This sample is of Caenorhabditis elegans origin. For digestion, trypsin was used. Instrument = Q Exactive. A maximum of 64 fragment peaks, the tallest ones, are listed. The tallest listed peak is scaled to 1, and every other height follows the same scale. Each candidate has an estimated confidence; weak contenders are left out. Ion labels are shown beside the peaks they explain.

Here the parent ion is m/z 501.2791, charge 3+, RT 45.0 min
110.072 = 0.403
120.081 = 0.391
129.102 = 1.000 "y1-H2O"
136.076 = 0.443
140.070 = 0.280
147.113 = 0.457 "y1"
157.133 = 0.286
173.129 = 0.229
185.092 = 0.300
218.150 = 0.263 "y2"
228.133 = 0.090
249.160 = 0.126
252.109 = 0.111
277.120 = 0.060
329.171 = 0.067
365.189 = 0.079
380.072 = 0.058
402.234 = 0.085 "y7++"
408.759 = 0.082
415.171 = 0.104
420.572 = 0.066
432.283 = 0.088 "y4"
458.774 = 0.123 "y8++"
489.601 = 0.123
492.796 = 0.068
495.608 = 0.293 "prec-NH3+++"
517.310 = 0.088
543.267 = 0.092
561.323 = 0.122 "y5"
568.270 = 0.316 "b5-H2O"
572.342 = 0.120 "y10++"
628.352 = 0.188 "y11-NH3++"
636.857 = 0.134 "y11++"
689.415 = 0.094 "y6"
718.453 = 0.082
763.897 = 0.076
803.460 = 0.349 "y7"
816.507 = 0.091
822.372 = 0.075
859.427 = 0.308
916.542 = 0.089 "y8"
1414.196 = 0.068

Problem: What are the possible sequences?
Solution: QTENLINKETLAK (99%)

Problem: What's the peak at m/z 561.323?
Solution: m/z 561.323 is identified as y5, representing the last 5 residues (ETLAK), charge 1+.

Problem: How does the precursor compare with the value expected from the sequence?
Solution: Expected m/z 501.2789; deviation +0.5 ppm.

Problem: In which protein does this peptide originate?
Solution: D-3-phosphoglycerate dehydrogenase (phdh-1, O17626), residues 212 to 224.

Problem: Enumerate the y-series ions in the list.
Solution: y1, y2, y4, y5, y6, y7, y8, y10 and y11.